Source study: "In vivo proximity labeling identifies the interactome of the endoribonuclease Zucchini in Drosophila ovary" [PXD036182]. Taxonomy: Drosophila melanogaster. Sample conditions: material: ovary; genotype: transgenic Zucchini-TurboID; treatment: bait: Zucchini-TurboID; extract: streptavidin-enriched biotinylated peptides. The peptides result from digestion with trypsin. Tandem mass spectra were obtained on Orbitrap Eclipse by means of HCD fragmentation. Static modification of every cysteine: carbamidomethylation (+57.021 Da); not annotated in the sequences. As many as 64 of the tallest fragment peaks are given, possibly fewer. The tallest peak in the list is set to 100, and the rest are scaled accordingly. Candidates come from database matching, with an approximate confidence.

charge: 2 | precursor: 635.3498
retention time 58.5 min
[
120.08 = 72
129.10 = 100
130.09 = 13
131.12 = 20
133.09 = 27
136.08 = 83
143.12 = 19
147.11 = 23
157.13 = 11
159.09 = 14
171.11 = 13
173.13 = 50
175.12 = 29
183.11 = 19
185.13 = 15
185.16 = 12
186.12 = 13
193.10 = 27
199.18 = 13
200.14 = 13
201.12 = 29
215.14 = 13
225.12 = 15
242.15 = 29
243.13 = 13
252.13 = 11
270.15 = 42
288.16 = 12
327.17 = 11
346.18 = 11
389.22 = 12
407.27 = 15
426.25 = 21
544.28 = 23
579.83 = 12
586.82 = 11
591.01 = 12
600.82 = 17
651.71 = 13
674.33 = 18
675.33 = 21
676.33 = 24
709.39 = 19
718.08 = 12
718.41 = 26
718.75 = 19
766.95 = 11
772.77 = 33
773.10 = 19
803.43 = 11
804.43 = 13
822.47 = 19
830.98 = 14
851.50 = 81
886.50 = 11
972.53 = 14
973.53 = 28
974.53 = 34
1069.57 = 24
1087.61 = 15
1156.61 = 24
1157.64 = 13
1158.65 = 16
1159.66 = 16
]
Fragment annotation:
  147.11 y1 +K
  407.27 y3 +FL
  851.50 y7
  426.25 y7++
  1069.57 y9 +SM
  1156.61 y10 +S
  201.12 b2 +IS
  288.16 b3 +S
  129.10 y1-H2O
  130.09 y1-NH3
  183.11 b2-H2O
  270.15 b3-H2O
  173.13 a2
  346.18 int(PTF)
  120.08 immonium F
Best match: ISSMPTFVFLK
ID confidence: 99%
Modifications: none; Formula: C61H96N12O15S; Error: +0.9 ppm; Intensity explained: 37%; Protein's organism: Drosophila melanogaster; Residues the ladder does not order: P5-V8, F9-L10